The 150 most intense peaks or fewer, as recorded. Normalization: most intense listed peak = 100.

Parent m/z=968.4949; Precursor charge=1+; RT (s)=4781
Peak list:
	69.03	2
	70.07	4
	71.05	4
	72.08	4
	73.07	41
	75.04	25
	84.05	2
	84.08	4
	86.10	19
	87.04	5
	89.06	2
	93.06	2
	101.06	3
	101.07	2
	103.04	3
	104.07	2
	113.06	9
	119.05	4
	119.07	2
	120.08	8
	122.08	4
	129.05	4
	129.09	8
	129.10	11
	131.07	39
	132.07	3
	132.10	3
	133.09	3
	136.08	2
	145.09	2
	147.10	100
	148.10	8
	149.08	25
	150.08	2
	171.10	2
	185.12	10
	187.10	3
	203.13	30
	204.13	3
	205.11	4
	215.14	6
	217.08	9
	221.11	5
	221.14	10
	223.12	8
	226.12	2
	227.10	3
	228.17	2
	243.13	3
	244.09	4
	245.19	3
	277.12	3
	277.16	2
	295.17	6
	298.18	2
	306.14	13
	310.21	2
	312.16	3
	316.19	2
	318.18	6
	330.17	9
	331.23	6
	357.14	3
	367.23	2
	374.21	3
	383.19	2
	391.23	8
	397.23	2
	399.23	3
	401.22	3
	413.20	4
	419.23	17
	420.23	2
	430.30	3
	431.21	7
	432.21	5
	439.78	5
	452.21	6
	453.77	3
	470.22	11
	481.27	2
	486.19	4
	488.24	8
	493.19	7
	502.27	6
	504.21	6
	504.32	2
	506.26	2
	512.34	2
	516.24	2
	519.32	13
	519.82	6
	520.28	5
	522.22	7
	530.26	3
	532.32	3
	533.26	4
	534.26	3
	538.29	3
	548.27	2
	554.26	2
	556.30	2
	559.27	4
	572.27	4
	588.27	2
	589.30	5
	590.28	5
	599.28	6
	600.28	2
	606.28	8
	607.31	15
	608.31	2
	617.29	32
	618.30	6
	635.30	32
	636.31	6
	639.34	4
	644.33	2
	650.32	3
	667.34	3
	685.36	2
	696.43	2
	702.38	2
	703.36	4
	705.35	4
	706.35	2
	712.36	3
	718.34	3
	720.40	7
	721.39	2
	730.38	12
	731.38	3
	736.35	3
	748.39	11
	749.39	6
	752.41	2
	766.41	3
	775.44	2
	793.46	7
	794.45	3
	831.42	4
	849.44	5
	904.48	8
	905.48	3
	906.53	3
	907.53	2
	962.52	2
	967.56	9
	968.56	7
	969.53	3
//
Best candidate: SELTGFITT, firm
Modified residues: none
Molecular formula: C43H69N9O16
Precursor error: +1.4 ppm
Intensity explained: 29%
Backbone bonds with an ion: 7 of 8
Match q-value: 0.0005
Protein match: Endoplasmic reticulum-Golgi intermediate compartment protein 1 (ERGIC1, Q969X5)
Peaks accounted for: 635.30 is b6 | 617.29 is b6-H2O | 86.10 is Imm-L/I | 419.23 is internal-LTGF | 607.31 is a6 | 306.14 is internal-TGF | 730.38 is b7-H2O | 470.22 is b5-H2O | 748.39 is b7 | 330.17 is b3 | 217.08 is b2 | 120.08 is Imm-F | 488.24 is b5 | 431.21 is b4 | 720.40 is a7 | 618.30 is b6-H2O isotope | 636.31 is b6 isotope | 318.18 is internal-GFI | 749.39 is b7 isotope | 221.11 is y2 | 520.28 is y5-H2O | 849.44 is b8 | 413.20 is b4-H2O | 639.34 is y6 | 831.42 is b8-H2O | 731.38 is b7-H2O isotope | 538.29 is y5 | 420.23 is internal-LTGF isotope | 316.19 is y3-H2O | 608.31 is a6 isotope | 84.05 is Imm-E-H2O | 752.41 is y7 | 481.27 is y4

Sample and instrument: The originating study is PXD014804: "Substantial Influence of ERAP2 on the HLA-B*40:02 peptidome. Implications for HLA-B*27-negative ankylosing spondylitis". The specimen is from Homo sapiens. Sample details: strain: HMy2.C1R transfected with HLA-B*40:02; material: B lymphoblastoid cells; extract: HLA class I-bound peptides (W6/32 immunoaffinity, acid elution). The experiment did not involve protease digestion of the sample. Fragmentation by HCD; spectra measured on Q Exactive.